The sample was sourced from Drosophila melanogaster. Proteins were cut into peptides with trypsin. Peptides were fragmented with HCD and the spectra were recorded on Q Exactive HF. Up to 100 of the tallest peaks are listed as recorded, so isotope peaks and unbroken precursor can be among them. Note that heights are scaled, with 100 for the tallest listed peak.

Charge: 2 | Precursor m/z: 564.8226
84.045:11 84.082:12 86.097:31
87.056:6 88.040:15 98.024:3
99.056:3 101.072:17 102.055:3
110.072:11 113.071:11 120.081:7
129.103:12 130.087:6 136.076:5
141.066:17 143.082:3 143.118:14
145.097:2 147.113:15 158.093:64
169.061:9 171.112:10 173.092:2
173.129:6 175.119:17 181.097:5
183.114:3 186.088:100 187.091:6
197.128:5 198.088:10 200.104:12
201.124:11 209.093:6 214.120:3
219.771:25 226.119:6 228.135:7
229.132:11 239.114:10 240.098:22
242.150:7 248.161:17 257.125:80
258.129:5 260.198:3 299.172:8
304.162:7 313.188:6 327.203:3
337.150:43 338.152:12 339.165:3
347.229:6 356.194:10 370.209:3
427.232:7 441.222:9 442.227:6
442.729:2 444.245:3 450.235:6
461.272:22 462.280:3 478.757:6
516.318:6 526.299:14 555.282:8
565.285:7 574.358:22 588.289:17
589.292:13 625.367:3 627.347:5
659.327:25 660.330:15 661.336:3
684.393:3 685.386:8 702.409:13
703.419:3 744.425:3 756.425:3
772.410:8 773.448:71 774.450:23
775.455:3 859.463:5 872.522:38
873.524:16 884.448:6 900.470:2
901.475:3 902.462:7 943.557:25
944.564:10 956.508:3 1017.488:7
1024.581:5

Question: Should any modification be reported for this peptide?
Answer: No reportable modification.

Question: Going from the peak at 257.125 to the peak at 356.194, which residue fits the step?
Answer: They sit 99.069 apart, and that matches valine (V) (residue mass 99.068).

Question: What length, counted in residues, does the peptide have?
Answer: Its length is 11 residues.

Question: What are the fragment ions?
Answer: 84.045 [Q-NH3 immonium], 84.082 [K-NH3 immonium], 86.097 [L/I immonium], 87.056 [a_1], 101.072 [Q immonium], 129.103 [y_1-H2O], 130.087 [y_1-NH3], 143.082 [AA internal], 143.118 [AV-CO internal], 147.113 [y_1], 158.093 [a_2], 169.061 [b_2-NH3], 171.112 [AV internal], 173.129 [VT-CO internal], 183.114 [VT-H2O internal], 186.088 [b_2], 187.091 [b_2 M+1], 200.104 [AQ internal], 201.124 [VT internal], 214.120 [NV internal], 228.135 [IN internal], 229.132 [a_3], 239.114 [b_3-H2O], 240.098 [b_3-NH3], 242.150 [QI internal], 248.161 [y_2], 257.125 [b_3], 258.129 [b_3 M+1], 299.172 [VAQ internal], 313.188 [AQI internal], 327.203 [INV internal], 339.165 [b_4-NH3], 347.229 [y_3], 356.194 [b_4], 370.209 [AVAQ internal], 427.232 [b_5], 444.245 [y_4-NH3], 461.272 [y_4], 462.280 [y_4 M+1], 574.358 [y_5], 685.386 [y_6-NH3], 702.409 [y_6], 756.425 [y_7-NH3], 773.448 [y_7], 774.450 [y_7 M+1], 775.455 [y_7 M+2], 872.522 [y_8], 873.524 [y_8 M+1], 943.557 [y_9], 944.564 [y_9 M+1]

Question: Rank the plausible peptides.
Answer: NAAVAQINVTK (confidence 0.99)
Another precursor seems to contribute: EPQLAFHER, 2+, precursor 563.79. Ions: 175.119 [y_1], 304.162 [y_2], 441.222 [y_3], 588.289 [y_4], 659.327 [y_5], 772.410 [y_6], 900.470 [y_7]